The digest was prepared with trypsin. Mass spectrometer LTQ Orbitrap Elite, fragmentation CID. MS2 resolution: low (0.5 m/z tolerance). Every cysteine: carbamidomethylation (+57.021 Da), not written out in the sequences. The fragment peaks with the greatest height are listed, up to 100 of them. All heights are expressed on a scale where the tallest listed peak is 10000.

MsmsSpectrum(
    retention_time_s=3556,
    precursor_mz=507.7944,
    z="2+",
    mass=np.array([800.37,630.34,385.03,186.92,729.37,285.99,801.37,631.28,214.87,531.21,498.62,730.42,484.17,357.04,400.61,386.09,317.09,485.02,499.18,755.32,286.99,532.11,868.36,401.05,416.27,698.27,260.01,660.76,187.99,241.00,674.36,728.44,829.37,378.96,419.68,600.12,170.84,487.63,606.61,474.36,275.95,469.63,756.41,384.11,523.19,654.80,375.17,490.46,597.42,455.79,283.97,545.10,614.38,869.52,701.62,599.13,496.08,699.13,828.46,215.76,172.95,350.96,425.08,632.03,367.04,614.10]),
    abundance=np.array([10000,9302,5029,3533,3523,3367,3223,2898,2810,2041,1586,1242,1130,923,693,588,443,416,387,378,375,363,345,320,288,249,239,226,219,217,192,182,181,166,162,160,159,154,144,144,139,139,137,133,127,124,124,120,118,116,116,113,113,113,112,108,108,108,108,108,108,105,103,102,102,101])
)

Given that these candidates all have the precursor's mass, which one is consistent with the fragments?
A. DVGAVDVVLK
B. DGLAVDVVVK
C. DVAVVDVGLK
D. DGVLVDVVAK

The peptide is DVAVVDVGLK (C). The b and y ions that match come to 7 for A, 6 for B, 16 for C and 10 for D.

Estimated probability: 0.99
Peak assignments: 800.37 is y8, 630.34 is y6, 385.03 is b4, 186.92 is a2, 729.37 is y7, 285.99 is b3, 801.37 is y8+i, 631.28 is y6+i, 214.87 is b2, 531.21 is y5, 498.62 is precursor-H2O^2, 730.42 is y7+i, 484.17 is b5, 357.04 is a4, 400.61 is y8^2, 386.09 is b4+i, 317.09 is y3, 485.02 is b5+i, 755.32 is b8, 532.11 is y5+i, 868.36 is b9, 416.27 is y4, 698.27 is b7, 260.01 is y2, 756.41 is b8+i, 869.52 is b9+i, 699.13 is b7+i